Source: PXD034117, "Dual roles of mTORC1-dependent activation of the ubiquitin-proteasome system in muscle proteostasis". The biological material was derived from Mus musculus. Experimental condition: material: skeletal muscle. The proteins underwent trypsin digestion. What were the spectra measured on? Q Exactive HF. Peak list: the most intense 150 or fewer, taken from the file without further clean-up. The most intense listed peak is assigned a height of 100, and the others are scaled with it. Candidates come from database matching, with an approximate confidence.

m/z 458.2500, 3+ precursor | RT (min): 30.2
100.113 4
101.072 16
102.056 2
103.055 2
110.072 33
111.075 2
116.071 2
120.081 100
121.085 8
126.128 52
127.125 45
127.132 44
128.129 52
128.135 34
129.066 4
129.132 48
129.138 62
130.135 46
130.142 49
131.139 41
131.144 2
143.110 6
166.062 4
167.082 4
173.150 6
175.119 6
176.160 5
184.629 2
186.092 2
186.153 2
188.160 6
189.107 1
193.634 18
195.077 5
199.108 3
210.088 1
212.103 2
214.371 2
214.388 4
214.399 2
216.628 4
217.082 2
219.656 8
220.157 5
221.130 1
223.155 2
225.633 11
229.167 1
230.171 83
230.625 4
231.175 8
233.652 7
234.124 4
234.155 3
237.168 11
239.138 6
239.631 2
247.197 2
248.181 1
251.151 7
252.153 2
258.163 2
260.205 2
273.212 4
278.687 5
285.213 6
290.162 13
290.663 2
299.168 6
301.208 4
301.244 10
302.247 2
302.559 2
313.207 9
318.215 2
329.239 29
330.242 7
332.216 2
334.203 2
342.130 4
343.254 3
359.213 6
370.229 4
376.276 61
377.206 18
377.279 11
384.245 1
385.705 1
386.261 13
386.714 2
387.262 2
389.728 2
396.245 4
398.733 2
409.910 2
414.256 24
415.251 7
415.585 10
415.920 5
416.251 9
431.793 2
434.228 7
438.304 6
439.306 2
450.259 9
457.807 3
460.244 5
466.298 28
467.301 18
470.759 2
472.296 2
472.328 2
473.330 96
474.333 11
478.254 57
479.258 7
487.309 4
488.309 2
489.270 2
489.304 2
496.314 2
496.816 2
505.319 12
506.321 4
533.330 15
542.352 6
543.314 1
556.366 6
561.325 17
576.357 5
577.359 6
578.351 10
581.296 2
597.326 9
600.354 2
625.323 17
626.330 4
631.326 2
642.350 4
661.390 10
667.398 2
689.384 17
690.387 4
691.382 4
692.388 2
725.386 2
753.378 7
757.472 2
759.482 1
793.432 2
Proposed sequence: (tmt)-M(ox)TFQM(ox)PK(tmt)
Reliability: 0.90
Molecular formula: C55[13C]8H103N11[15N]2O16S2; Explained intensity: 66%; Bond coverage: 6 of 6; Taxon: Mus musculus; Observed mass: 1371.728 Da
Fragment assignments: [(120.081, "imm F"), (473.330, "y(2)"), (230.171, "cleaved tag"), (129.138, "reporter ion"), (376.276, "y(1)"), (478.254, "b(2)"), (126.128, "reporter ion"), (128.129, "reporter ion"), (130.142, "reporter ion"), (129.132, "reporter ion"), (130.135, "reporter ion"), (127.125, "reporter ion"), (127.132, "reporter ion"), (131.139, "reporter ion"), (128.135, "reporter ion"), (414.256, "b(2)-CH4SO"), (377.206, "b(1)"), (625.323, "b(3)"), (689.384, "b(4)-CH4SO"), (561.325, "b(3)-CH4SO"), (101.072, "imm Q"), (474.333, "y(2) 13C"), (237.168, "y(2) 2+"), (377.279, "y(1) 13C"), (450.259, "a(2)"), (597.326, "a(3)"), (231.175, "cleaved tag 13C"), (121.085, "imm F 13C"), (479.258, "b(2) 13C"), (753.378, "b(4)"), (556.366, "y(3)-CH4SO"), (299.168, "y(5) 3+"), (460.244, "b(2)-H2O"), (690.387, "b(4)-CH4SO 13C"), (626.330, "b(3) 13C"), (131.144, "reporter ion"), (725.386, "a(4)")]